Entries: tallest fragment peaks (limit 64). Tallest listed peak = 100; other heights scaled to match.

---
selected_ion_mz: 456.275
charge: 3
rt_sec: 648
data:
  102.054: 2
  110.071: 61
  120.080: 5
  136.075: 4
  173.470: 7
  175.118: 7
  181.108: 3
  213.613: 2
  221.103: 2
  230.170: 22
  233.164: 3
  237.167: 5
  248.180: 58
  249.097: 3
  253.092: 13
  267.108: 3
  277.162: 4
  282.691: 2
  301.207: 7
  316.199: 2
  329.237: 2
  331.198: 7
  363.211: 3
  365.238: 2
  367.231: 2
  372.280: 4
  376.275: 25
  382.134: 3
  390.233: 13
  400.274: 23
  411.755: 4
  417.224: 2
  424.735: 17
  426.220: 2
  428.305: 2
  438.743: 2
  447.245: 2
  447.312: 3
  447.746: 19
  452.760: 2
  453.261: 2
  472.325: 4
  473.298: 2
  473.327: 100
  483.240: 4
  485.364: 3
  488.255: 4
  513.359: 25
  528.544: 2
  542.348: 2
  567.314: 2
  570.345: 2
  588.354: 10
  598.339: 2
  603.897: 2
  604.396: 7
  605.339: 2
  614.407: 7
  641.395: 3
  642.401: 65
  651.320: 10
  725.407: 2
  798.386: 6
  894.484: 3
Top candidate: (+229.16)-AVIEHDPK(+229.16) - 99%
PTMs: a TMT 6/10/11-plex tag on the N-terminus and a TMT 6/10/11-plex tag on K8
Monoisotopic mass: 1365.8022 Da
Matched intensity: 68%
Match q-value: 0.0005
Protein match: P-type Cu(+) transporter (CTHT_0059110, G0SD65)
Order not shown by the fragments: none
Labelled peaks: 473.327 is y2, 642.401 is b4, 110.071 is Imm-H, 376.275 is y1, 513.359 is b3, 400.274 is b2, 230.170 is intact tag, 447.746 is b6++, 253.092 is int. HD, 390.233 is b5++, 588.354 is y3, 614.407 is a4, 301.207 is b1, 237.167 is y2++, 372.280 is a2, 267.108 is int. EH, 894.484 is b6, 485.364 is a3, 382.134 is int. EHD, 363.211 is y4++, 249.097 is int. EH-H2O, 102.054 is Imm-E, 725.407 is y4, 438.743 is b6-H2O++, 570.345 is y3-H2O

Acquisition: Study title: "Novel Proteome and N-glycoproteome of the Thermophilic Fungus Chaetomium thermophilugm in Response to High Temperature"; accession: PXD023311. The sample is from Thermochaetoides thermophila. Sample details: strain: CGMCC 3.17990; material: mycelium; medium: CCM medium; time: 3 days growth; temperature: 30, 50 and 55 °C mixed in one TMT set; fraction: 11. The proteins underwent trypsin digestion. The spectra come from Q Exactive Plus, and fragmentation was by HCD.